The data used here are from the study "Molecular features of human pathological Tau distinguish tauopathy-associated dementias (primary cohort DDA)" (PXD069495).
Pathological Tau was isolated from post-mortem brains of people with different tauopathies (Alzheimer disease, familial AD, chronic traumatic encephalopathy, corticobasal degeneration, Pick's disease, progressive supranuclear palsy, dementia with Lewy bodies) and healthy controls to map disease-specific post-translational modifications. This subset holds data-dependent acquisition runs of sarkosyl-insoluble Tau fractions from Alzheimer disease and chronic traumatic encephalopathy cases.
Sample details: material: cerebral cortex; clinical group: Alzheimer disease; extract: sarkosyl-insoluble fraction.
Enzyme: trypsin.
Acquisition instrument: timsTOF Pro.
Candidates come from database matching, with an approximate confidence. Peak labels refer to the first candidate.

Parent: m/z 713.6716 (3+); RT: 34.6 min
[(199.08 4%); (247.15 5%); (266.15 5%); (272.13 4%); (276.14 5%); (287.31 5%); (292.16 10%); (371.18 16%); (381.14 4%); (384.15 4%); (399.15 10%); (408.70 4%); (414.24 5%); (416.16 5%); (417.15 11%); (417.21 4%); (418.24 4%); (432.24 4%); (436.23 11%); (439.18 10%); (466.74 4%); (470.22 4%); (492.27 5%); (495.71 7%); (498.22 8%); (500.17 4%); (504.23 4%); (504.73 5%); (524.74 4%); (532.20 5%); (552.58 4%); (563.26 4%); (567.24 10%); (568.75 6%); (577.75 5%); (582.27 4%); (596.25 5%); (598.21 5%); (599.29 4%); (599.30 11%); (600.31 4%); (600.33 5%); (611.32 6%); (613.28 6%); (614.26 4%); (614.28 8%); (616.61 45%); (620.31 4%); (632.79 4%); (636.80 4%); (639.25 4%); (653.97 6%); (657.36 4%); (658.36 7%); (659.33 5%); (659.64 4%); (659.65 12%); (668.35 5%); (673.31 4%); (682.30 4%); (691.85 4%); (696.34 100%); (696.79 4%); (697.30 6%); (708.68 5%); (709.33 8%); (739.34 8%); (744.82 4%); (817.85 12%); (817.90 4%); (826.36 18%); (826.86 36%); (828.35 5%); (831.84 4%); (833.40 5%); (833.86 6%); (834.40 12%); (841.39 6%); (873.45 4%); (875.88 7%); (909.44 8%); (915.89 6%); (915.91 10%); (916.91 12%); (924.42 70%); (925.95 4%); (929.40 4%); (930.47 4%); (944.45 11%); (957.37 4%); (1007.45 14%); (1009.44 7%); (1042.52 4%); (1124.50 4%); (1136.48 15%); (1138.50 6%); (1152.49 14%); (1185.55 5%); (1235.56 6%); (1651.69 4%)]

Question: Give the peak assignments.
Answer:
272.13	y2-NH3
292.16	b2
371.18	int(PVC[Propionamide])
417.15	int(C[Propionamide]NQ)
417.21	y6++
436.23	y3
495.71	y7-NH3++
504.23	y7++
568.75	y8++
582.27	y4-NH3
599.29	y4
616.61	y14+++
673.31	y10-H2O++
696.34	y5
739.34	y11++
817.85	y12-NH3++
826.36	y12++
833.40	y6
875.88	y13++
915.91	y14-NH3++
916.91	b14-H2O++
924.42	y14++
1007.45	y7
1136.48	y8
1235.56	y9
1651.69	y12

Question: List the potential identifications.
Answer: YKPVC[Propionamide]NQVEC[Propionamide]HPYFNR [99%]